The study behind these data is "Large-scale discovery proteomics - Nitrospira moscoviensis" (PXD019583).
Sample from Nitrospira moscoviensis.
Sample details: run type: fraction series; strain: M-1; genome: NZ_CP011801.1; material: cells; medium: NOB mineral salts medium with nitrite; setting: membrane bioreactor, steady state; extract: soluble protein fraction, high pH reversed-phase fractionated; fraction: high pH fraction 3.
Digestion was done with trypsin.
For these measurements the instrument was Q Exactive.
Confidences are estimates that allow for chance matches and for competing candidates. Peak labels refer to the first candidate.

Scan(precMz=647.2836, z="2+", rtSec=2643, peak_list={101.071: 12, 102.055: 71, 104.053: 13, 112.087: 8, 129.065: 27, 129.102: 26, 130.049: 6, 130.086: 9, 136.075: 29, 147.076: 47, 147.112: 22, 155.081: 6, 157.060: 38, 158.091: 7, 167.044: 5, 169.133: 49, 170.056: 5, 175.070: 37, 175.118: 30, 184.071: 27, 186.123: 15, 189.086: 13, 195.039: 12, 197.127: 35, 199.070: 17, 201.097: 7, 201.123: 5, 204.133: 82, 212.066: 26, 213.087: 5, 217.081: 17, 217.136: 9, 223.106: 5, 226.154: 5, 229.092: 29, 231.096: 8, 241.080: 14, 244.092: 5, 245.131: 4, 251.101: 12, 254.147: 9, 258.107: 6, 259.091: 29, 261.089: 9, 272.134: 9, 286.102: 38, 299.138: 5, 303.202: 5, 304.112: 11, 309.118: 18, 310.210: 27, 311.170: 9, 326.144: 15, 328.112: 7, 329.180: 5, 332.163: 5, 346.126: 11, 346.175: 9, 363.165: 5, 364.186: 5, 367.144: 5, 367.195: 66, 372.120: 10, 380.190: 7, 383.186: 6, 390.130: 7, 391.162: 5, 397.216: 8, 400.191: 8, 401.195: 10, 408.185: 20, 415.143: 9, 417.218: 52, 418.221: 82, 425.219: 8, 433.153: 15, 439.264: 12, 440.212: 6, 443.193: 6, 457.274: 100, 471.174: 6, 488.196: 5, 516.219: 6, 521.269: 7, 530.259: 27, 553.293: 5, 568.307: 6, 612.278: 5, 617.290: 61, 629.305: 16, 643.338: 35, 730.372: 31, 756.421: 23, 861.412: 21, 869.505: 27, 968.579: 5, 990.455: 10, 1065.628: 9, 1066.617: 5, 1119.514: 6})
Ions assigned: imm E at 102.055, imm M at 104.053, y1-H2O at 129.102, y1-NH3 at 130.086, imm Y at 136.075, a2 at 147.076, y1 at 147.112, b2-H2O at 157.060, b2 at 175.070, y2-H2O at 186.123, y2 at 204.133, b3-H2O at 286.102, b3 at 304.112, int(MIS) at 332.163, int(ISY-H2O) at 346.175, int(ISY) at 364.186, y3 at 367.195, int(EEM-H2O) at 372.120, int(EEM) at 390.130, b4-H2O at 415.143, b4 at 433.153, y4 at 530.259, y5 at 617.290, y6 at 730.372, y7 at 861.412, y8 at 990.455
First choice: SSEEMISYYGK
Match probability: 0.99
Molecular formula: C56H84N12O21S; Theoretical neutral mass: 1292.5595 Da; Share of listed intensity explained: 40%; Source protein: Enolase (eno, A0A0K2GFS9); Position in protein: 265-275; Protein's organism: Nitrospira moscoviensis; Measured neutral mass: 1292.553 Da
Apparently also in the isolation window: NNPVLIGEPGVGK/2 at m/z 647.36, with b2 at 229.092, y3 at 303.202, b3 at 326.144, y5 at 457.274, y7 at 643.338, y8 at 756.421, y9 at 869.505, y10 at 968.579, y11 at 1065.628